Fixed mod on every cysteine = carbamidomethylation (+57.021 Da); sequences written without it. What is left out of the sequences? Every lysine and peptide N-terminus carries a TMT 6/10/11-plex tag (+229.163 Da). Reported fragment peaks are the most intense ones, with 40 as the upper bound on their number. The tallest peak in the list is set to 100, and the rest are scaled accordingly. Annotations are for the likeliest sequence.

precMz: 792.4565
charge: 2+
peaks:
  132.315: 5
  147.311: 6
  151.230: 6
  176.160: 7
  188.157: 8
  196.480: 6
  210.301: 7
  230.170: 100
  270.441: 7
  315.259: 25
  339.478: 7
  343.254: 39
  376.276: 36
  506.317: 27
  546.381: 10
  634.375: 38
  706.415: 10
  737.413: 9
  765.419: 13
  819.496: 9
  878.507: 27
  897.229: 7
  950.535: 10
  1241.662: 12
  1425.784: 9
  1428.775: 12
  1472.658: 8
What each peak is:
y1 +K: 376.276
y3 +GI: 546.381
y4 +C: 706.415
y5 +L: 819.496
y6 +M: 950.535
y8 +YQ: 1241.662
b1 +L: 343.254
b2 +Y: 506.317
b3 +Q: 634.375
b4 +M: 765.419
b5 +L: 878.507
a1: 315.259
whole tag: 230.170
Matches:
1. LYQMLCGIK | 0.99
Monoisotopic mass: 1582.8981 Da
Intensity explained: 77%
Backbone bonds with an ion: 7 of 8

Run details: The sample was obtained from Homo sapiens. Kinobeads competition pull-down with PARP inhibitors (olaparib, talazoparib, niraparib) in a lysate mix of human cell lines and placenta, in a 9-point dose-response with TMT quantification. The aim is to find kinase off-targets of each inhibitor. The sample: material: lysate mix of HEK293, K-562, HepG2 cells and placenta; method: kinobeads pull-down, TMT labelled. Peptides were produced with trypsin as the protease.